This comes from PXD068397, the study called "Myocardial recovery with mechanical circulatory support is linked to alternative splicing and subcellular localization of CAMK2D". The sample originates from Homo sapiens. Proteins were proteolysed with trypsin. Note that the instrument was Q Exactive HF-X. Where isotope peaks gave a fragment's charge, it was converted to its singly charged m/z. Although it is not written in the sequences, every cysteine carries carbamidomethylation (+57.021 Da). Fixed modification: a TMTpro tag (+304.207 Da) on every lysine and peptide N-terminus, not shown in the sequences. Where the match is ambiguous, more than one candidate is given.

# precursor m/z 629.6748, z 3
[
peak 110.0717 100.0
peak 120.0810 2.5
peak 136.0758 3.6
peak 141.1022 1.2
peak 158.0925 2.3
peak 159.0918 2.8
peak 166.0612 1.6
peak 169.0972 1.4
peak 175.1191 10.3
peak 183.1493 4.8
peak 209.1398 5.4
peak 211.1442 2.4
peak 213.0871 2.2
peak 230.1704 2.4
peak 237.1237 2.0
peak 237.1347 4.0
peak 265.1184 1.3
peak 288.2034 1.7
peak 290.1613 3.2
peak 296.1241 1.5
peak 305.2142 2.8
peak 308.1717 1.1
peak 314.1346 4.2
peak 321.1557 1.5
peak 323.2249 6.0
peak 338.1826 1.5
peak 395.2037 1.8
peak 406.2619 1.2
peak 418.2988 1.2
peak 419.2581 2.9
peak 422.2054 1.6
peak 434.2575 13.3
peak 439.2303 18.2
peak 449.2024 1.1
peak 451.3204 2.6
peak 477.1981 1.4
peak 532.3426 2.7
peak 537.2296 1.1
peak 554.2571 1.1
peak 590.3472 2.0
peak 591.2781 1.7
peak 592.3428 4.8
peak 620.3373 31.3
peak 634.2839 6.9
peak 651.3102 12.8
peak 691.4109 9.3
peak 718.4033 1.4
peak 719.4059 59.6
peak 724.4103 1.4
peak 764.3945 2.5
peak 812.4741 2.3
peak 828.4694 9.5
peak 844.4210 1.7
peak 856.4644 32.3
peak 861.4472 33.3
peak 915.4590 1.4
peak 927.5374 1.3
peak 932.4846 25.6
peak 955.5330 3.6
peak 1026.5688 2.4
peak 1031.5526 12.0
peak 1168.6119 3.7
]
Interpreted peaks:
mz,ion
110.0717,immonium H
136.0758,immonium Y
141.1022,AP-CO internal
158.0925,y1-NH3
159.0918,immonium W
169.0972,AP internal
175.1191,y1
183.1493,PL-CO internal
209.1398,VH-CO internal
211.1442,PL internal
213.0871,PD internal
237.1237,TY-CO internal
237.1347,VH internal
265.1184,TY internal
296.1241,PDT-H2O internal
305.2142,whole tag
308.1717,HVA internal
314.1346,PDT internal
321.1557,y2-NH3
338.1826,y2
406.2619,a1
422.2054,y3-NH3
434.2575,b1
439.2303,y3
477.1981,PDTY internal
537.2296,y4-NH3
554.2571,y4
592.3428,a2
620.3373,b2
634.2839,y5-NH3
651.3102,y5
691.4109,a3
719.4059,b3
764.3945,y6
828.4694,a4
844.4210,y7-NH3
856.4644,b4
861.4472,y7
915.4590,y8-NH3
927.5374,a5
932.4846,y8
955.5330,b5
1026.5688,b6
1031.5526,y9
1168.6119,y10
Likeliest peptide: EWVHVAPLPDTYR, very high
Mods: only the fixed ones
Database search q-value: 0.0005
Species: Homo sapiens
Order not fixed by the main ion series: none